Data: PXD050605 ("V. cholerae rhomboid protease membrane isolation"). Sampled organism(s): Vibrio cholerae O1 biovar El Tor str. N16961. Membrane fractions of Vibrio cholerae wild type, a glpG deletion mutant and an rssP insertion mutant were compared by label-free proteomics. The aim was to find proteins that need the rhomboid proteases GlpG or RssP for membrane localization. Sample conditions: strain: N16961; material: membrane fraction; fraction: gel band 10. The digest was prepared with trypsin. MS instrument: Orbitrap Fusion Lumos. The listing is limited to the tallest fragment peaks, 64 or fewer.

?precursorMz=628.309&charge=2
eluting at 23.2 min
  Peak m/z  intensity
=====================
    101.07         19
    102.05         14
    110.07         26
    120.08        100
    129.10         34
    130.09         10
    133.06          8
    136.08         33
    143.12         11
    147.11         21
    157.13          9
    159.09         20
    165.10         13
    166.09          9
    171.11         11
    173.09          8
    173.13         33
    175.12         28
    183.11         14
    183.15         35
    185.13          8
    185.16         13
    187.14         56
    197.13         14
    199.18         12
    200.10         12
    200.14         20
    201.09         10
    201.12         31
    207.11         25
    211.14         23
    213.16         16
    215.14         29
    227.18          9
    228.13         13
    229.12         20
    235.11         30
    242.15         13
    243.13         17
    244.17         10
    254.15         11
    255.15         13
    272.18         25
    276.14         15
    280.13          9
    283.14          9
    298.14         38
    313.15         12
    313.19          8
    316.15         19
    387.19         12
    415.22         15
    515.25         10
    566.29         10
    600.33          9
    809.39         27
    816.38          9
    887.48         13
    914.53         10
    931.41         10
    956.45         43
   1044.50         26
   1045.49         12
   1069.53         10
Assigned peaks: immonium F (120.08), y8 (956.45), immonium Y (136.08), y1 (175.12), a2 (272.18), immonium W (159.09), FGA internal (276.14), y4 (566.29), y9 (1069.53)
Candidate: WLFGADDIYR
How sure: 99%
Formula: C60H82N14O16
Theoretical neutral mass: 1254.6033 Da
Matched intensity: 24%
Backbone bonds with an ion: 4 of 9
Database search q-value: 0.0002
Species: Vibrio cholerae
Measured neutral mass: 1254.603 Da
Order not shown by the fragments: F3-D6, D7-Y9